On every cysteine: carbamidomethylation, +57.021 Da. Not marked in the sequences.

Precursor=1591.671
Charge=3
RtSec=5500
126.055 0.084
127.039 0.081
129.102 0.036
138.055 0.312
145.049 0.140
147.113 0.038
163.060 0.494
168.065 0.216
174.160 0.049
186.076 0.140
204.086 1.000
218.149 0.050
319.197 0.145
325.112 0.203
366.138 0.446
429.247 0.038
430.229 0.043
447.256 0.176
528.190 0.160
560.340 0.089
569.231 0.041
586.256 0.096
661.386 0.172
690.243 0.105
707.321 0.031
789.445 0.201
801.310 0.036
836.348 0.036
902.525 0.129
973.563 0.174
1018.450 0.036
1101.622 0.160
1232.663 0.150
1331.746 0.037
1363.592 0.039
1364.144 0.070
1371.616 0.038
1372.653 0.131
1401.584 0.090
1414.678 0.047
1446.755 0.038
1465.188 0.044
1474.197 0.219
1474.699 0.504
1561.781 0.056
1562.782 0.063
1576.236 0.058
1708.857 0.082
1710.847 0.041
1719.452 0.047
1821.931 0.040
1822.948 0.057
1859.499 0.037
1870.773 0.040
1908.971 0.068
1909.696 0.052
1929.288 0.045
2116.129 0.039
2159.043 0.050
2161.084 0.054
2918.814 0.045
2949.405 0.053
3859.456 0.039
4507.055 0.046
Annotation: 147.113 [y1 +K], 218.149 [y2 +A], 319.197 [y3 +T], 447.256 [y4 +Q], 560.340 [y5 +L], 661.386 [y6 +T], 789.445 [y7 +Q], 902.525 [y8 +L], 973.563 [y9 +A], 1101.622 [y10 +Q], 1232.663 [y11 +M], 1331.746 [y12 +V], 1446.755 [y13 +D], 1561.781 [y14 +D], 1708.857 [y15 +F], 1821.931 [y16 +L], 1908.971 [y17 +S], 2159.043 [y19 +SY], 586.256 [b6], 836.348 [b8 +SY], 129.102 [y1-H2O], 429.247 [y4-H2O], 430.229 [y4-NH3], 569.231 [b6-NH3], 1018.450 [b10-H2O], 138.055 [oxonium HexNAc fragment], 168.065 [oxonium HexNAc-2H2O], 186.076 [oxonium HexNAc-H2O], 204.086 [oxonium HexNAc], 366.138 [oxonium HexHexNAc], 528.190 [oxonium Hex2HexNAc], 1372.653 [Y0++], 1474.197 [Y1++], 1474.699 [Y1++ isotope], 1562.782 [y14 isotope], 1822.948 [y16 isotope]
Plausible peptides:
1) NSQAN[Glycan:HexNAc2Hex10]ASYSLFDDVMQALQTLQTAK at M+2 [0.90]
Theoretical neutral mass: 4769.9993 Da
Explained intensity: 72%
Backbone bonds with an ion: 18 of 24
Protein: Glucan 1,3-beta-glucosidase BGL2 (BGL2, Q5AMT2)
Protein positions: 193-217
Neutral mass: 4771.991 Da (M+2 peak)

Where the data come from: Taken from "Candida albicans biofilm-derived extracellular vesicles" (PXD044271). The sample was taken from Candida albicans. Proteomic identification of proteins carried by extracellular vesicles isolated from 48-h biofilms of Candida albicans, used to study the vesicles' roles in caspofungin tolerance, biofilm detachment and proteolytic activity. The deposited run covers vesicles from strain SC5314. Recorded for this sample: strain: SC5314; material: biofilm-derived extracellular vesicles; medium: RPMI 1640 with HEPES; time: 48 h biofilm growth. Peptides were generated by digestion with trypsin. Acquisition instrument: Q Exactive HF.